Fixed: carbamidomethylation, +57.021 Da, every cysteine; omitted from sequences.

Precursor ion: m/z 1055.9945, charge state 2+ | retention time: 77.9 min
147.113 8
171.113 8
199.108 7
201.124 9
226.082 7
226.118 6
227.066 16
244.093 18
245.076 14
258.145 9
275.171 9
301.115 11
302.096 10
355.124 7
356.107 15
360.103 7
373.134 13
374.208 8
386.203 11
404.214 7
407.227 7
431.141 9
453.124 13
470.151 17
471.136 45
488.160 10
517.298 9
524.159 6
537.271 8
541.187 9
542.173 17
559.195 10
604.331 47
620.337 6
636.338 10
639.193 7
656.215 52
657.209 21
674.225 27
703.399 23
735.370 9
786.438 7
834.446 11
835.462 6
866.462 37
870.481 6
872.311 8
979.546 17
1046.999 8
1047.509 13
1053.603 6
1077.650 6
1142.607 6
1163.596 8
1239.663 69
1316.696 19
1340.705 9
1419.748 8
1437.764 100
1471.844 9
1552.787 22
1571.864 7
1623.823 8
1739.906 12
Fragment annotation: 1437.76 -> y(12); 1239.66 -> y(10); 656.22 -> b(6)-H2O; 604.33 -> y(5); 471.14 -> b(4)-NH3; 866.46 -> y(7); 674.23 -> b(6); 703.40 -> y(6); 1552.79 -> y(13); 244.09 -> b(2); 542.17 -> b(5)-NH3; 470.15 -> b(4)-H2O; 979.55 -> y(8); 227.07 -> b(2)-NH3; 356.11 -> b(3)-NH3; 245.08 -> int. DE; 373.13 -> b(3); 386.20 -> y(3)-H2O; 488.16 -> b(4); 559.20 -> b(5); 302.10 -> int. DAD; 636.34 -> int. PYLYV; 275.17 -> y(2); 517.30 -> y(4); 431.14 -> int. DEDA; 735.37 -> int. PTPYLY; 541.19 -> b(5)-H2O; 258.15 -> y(2)-NH3; 201.12 -> int. SL; 1340.71 -> y(11); 537.27 -> int. PYLY; 374.21 -> int. PYL; 1419.75 -> y(12)-H2O; 1623.82 -> y(14); 171.11 -> int. PT-CO; 147.11 -> y(1); 404.21 -> y(3); 355.12 -> b(3)-H2O; 226.08 -> b(2)-H2O; 199.11 -> int. PT; 360.10 -> int. DED; 620.34 -> y(10)++; 1142.61 -> y(9)
Proposed sequence: QDEDADPTPYLYVSLEQK, probability 0.99
PTMs: none
Precursor error: +0.1 ppm
Intensity explained: 79%
Cleavages seen: 16 of 17
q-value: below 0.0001
Observed mass: 2109.974 Da
Order not fixed by the main ion series: Q1-D2

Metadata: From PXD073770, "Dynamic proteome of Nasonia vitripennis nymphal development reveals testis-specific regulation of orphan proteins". Material from Nasonia vitripennis was analysed. Proteomic profiling of heads, legs and testes of Nasonia vitripennis males across four successive pupal stages (white, red-eyed white, bicolor, black nymph), with a focus on testis differentiation. Each tissue and stage was sampled as three independent pools of 64 wasps. Digestion was done with trypsin. Run on Q Exactive HF.